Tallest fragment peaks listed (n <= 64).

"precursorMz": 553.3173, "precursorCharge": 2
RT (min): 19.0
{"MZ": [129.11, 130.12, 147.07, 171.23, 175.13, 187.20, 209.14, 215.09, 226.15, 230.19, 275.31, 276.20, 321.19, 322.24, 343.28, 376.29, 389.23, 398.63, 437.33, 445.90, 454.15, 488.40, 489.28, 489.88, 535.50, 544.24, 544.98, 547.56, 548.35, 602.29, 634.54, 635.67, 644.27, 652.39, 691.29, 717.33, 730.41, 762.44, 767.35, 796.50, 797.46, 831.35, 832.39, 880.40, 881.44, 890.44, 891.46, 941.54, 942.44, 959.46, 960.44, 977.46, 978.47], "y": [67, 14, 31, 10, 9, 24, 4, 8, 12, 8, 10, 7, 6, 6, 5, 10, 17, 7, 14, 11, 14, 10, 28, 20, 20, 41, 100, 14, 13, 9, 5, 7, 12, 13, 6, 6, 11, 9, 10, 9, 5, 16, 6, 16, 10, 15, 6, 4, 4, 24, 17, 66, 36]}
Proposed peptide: KPLDFETKK (confident, 99%)
PTMs: none
Monoisotopic mass: 1104.6179 Da
Mass error: +1.9 ppm
Intensity explained: 50%
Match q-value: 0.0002
Order not fixed by the main ion series: F5-E6
Annotation: 129.11 [y1-H2O], 147.07 [y1], 209.14 [b2-NH3], 226.15 [b2], 321.19 [b3-H2O], 376.29 [y3], 454.15 [b4], 489.28 [y8 2+], 544.24 [prec-H2O 2+], 652.39 [y5], 730.41 [b6], 767.35 [y6], 831.35 [b7], 832.39 [b7 isotope], 880.40 [y7], 881.44 [y7 isotope], 941.54 [b8-H2O], 942.44 [b8-NH3], 959.46 [b8], 977.46 [y8], 978.47 [y8 isotope]

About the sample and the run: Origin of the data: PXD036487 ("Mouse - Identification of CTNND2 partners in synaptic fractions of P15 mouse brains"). The sample was sourced from Mus musculus. Brain subcellular fractionation gave CHAPS-solubilised synaptic membranes; co-IP used anti-CTNND2 or IgG cross-linked to protein G magnetic beads; on-bead trypsin/LysC digestion; C18 StageTip desalting; LC-MS/MS on an Orbitrap Fusion. Sample details: strain: Swiss; material: brain synaptic membrane fraction; time: postnatal day 15. Cleaved with trypsin. The peptide ions were fragmented by HCD; the mass spectrometer was Orbitrap Fusion. The fragment scans are low resolution (about ±0.5 m/z).